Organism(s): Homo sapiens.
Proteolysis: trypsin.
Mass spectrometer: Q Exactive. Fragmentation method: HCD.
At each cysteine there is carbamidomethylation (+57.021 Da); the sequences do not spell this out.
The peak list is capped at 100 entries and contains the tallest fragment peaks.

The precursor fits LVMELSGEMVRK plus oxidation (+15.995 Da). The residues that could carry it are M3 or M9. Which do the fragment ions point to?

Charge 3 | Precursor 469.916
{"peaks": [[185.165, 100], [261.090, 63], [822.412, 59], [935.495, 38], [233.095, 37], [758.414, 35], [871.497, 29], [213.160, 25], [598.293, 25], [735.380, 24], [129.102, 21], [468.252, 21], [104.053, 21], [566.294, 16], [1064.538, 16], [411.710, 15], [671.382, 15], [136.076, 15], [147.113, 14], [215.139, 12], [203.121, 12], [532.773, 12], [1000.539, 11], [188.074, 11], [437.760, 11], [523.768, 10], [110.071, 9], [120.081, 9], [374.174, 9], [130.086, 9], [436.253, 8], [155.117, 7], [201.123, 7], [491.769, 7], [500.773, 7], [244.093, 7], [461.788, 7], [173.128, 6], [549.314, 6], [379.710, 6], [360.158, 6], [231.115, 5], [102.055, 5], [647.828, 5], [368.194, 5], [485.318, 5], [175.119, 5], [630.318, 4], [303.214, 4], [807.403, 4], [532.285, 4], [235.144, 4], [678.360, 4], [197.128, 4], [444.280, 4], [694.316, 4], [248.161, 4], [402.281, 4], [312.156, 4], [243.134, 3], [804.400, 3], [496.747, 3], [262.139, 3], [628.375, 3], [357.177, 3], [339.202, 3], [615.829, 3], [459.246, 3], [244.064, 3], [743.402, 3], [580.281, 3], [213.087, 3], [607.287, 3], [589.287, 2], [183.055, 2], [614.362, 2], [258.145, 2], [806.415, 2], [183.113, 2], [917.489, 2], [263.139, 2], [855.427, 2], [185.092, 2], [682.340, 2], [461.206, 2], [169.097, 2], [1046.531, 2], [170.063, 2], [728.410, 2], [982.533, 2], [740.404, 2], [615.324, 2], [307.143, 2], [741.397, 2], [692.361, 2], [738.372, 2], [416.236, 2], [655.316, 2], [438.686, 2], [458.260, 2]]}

There is a fit between y6+ at 735.380, y7+ at 822.412 and y8+ at 935.495 and M9, and none between y6+ at 735.380, y7+ at 822.412 and y8+ at 935.495 and M3. Site = M9; peptide = LVMELSGEM[Oxidation]VRK.

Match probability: 99%
Fragment assignments:
m/z 147.113: y1+
m/z 303.214: y2+
m/z 402.281: y3+
m/z 549.314: y4+
m/z 678.360: y5+
m/z 735.380: y6+
m/z 368.194: y6++
m/z 822.412: y7+
m/z 411.710: y7++
m/z 935.495: y8+
m/z 468.252: y8++
m/z 1064.538: y9+
m/z 532.773: y9++
m/z 598.293: y10++
m/z 647.828: y11++
m/z 213.160: b2+
m/z 129.102: y1-H2O+
m/z 130.086: y1-NH3+
m/z 485.318: y4-CH4SO+
m/z 532.285: y4-NH3+
m/z 614.362: y5-CH4SO+
m/z 671.382: y6-CH4SO+
m/z 758.414: y7-CH4SO+
m/z 804.400: y7-H2O+
m/z 379.710: y7-CH4SO++
m/z 871.497: y8-CH4SO+
m/z 917.489: y8-H2O+
m/z 436.253: y8-CH4SO++
m/z 459.246: y8-H2O++
m/z 1000.539: y9-CH4SO+
m/z 1046.531: y9-H2O+
m/z 500.773: y9-CH4SO++
m/z 523.768: y9-H2O++
m/z 566.294: y10-CH4SO++
m/z 589.287: y10-H2O++
m/z 615.829: y11-CH4SO++
m/z 185.165: a2+
m/z 173.128: internal-LS-CO
m/z 183.113: internal-LS-H2O
m/z 201.123: internal-LS
m/z 203.121: internal-VM-CO
m/z 215.139: internal-EL-CO
m/z 231.115: internal-VM
m/z 233.095: internal-ME-CO
m/z 243.134: internal-EL
m/z 258.145: internal-LSG
m/z 261.090: internal-ME
m/z 360.158: internal-VME
m/z 374.174: internal-MEL
m/z 461.206: internal-MELS
m/z 102.055: Imm-E
m/z 104.053: Imm-M